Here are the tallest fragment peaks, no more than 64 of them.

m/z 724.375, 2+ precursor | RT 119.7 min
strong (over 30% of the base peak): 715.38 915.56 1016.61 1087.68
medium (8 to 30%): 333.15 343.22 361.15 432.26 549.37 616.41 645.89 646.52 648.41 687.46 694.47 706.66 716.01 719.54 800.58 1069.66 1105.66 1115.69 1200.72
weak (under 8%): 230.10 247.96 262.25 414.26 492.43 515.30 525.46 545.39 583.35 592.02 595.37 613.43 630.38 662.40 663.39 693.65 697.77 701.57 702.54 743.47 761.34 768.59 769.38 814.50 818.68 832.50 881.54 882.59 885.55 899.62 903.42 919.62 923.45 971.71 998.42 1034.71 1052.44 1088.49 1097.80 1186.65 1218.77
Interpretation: C[Carbamidomethyl]SIATDIAALVADK
Confidence: 50%
Other possibilities: C[Carbamidomethyl]SIATDIAAIVADK - 50%
Precursor neutral mass: 1446.735 Da
Peak identities for the leading candidate: b2-H2O+ at 230.10; y2+ at 262.25; y3+ or a3+ at 333.15; b3-H2O+ at 343.22; b3+ at 361.15; b4+ or y4+ at 432.26; b5-H2O+ at 515.30; y5+ at 545.39; y6+ at 616.41; b6-H2O+ at 630.38; b6+ at 648.41; y7+ at 687.46; precursor-H2O++ at 715.38; b7-H2O+ at 743.47; b7+ at 761.34; y8+ at 800.58; b8-H2O+ at 814.50; b8+ at 832.50; b9-H2O+ at 885.55; b9+ at 903.42; y9+ at 915.56; y10+ at 1016.61; y11-H2O+ at 1069.66; y11+ at 1087.68; y11+ iso1 at 1088.49; b11+ at 1115.69; b12+ at 1186.65; y12+ at 1200.72

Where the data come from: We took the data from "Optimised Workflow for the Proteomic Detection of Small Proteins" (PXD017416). The specimen is from Bacillus subtilis subsp. subtilis str. 168. Proteolysis: trypsin. Fragmentation was carried out by CID. Fragments were measured at unit resolution, so match them within 0.5 m/z.